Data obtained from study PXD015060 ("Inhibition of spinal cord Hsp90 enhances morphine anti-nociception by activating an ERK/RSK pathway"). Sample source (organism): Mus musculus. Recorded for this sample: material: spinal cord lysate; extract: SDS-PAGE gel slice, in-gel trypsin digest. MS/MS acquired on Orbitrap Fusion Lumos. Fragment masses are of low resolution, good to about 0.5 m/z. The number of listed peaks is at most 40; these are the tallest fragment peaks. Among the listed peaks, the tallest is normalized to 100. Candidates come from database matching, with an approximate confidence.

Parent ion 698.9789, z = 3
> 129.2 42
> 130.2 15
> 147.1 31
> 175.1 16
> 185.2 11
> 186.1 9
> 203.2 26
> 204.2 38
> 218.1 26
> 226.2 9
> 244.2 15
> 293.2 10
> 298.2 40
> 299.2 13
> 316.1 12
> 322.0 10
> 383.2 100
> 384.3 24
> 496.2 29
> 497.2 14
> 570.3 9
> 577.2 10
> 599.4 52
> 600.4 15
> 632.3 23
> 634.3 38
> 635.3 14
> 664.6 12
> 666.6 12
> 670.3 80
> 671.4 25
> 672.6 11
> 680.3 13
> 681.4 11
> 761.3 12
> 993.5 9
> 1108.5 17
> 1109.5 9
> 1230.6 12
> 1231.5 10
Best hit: VVREDAPPEDKESES(ph)EAK (80%); VVREDAPPEDKES(ph)ESEAK (15%)
From protein: Phosphatidate cytidylyltransferase 2 (Cds2, Q99L43)
Residues: 8-25
Species: Mus musculus
Precursor neutral mass: 2093.915 Da
Identified fragments for the leading candidate:
147.1: y1
218.1: y2
599.4: b5
670.3: b6
993.5: b9
1108.5: b10
129.2: y1-H2O
496.2: y4-H2O
632.3: y6-H3PO4
761.3: y7-H3PO4
1230.6: y11-H3PO4
664.6: y11²⁺ or y12-H3PO4²⁺
666.6: prec-H3PO4³⁺
600.4: b5 M+1
671.4: b6 M+1
1109.5: b10 M+1